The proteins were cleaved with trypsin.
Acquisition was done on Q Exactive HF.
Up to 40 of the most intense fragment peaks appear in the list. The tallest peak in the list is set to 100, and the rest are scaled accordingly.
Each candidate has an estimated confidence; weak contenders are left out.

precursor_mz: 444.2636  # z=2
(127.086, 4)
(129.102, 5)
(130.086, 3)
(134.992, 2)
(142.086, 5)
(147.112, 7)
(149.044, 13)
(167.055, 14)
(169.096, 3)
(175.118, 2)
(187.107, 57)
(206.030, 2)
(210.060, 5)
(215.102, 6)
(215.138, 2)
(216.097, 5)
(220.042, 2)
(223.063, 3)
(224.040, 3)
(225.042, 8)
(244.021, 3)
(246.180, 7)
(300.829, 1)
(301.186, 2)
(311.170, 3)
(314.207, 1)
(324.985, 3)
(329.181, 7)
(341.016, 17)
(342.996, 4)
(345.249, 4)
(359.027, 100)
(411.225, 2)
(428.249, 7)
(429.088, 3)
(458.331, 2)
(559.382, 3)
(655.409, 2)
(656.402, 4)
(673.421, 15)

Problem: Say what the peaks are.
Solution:
y1-18: 129.102
y1-17: 130.086
y1: 147.112
a2: 187.107
b2: 215.102
y2: 246.180
int NTL-18: 311.170
int TLV: 314.207
int NTL: 329.181
y3: 345.249
int VNTL: 428.249
y4: 458.331
y5: 559.382
y6-18: 655.409
y6: 673.421

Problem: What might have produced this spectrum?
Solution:
1) DVNTLVVK (confidence 0.99)

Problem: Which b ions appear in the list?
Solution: b2.

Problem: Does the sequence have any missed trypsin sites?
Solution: Count: 0.

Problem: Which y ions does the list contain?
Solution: y1, y2, y3, y4, y5 and y6.

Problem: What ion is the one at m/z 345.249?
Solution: The annotation at m/z 345.249 is y3, which stands for the last 3 residues (VVK), charge 1+.